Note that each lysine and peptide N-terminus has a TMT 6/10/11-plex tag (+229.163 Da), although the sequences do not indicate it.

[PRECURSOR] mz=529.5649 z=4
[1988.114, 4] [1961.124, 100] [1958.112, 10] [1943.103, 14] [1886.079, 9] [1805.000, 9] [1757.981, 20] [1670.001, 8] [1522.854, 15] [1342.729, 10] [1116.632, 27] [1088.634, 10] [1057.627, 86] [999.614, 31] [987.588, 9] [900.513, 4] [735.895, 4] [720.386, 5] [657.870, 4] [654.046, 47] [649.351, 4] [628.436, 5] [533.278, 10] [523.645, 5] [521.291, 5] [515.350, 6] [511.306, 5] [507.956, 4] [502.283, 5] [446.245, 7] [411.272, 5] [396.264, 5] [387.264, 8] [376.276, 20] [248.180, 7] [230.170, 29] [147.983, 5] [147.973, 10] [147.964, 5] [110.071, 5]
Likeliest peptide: SESPKEPEQLRK (0.99)
Modified residues: only the fixed ones | Formula: C84[13C]12H162N21[15N]3O28 | Calculated mass: 2114.2304 Da | Explained intensity: 32% | Measured neutral mass: 2114.230 Da | Residues whose order the peaks leave open: S1-E2, P4-K5, P7-E8, L10-R11
Assignments:
376.28,y1
387.26,y4++
999.61,y6
1670.00,y10
446.25,b2
533.28,b3
987.59,b5
1116.63,b6
1342.73,b8
735.90,b9++
515.35,y2-NH3
628.44,y3-NH3
1088.63,a6
230.17,cleaved tag

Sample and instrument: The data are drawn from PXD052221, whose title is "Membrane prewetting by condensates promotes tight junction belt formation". The sample was sourced from Canis lupus familiaris. Experimental condition: strain: MDCK-II. Enzyme used for proteolysis: trypsin. Acquired on Orbitrap Fusion Lumos.